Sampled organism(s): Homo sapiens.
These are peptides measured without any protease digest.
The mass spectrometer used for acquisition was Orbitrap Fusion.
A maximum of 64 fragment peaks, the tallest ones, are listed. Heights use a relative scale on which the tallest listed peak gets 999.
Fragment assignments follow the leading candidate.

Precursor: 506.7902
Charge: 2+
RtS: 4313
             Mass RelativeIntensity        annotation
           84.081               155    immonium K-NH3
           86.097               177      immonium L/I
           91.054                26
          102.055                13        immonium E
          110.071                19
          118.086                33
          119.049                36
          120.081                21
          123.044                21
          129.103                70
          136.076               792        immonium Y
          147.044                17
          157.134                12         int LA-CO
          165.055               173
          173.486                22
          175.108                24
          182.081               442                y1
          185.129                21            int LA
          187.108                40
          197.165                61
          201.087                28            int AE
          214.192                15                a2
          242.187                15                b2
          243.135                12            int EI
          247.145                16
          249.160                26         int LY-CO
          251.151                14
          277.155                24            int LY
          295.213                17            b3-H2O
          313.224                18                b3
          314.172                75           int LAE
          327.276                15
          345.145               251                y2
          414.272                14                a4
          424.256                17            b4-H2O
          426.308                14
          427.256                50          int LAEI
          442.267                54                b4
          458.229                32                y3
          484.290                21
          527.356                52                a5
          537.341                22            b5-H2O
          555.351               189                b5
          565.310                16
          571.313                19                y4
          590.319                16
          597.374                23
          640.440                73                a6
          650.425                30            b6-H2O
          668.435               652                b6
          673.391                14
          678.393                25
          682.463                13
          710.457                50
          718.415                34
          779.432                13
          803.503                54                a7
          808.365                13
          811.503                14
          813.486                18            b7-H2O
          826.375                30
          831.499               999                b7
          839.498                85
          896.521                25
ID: KLAEILYY
Confidence: almost certain
Calculated mass: 1011.5641 Da
Matched intensity: 81%
Bond coverage: 6 of 7
Species: Homo sapiens
Residues whose order the peaks leave open: K1-L2
Another precursor seems to contribute: VIRDILEGV, 2+, precursor 507.30. Ions: y1 118.086, y2 175.108, b4 484.290, b5 597.374, b6 710.457, b7 839.498, b8 896.521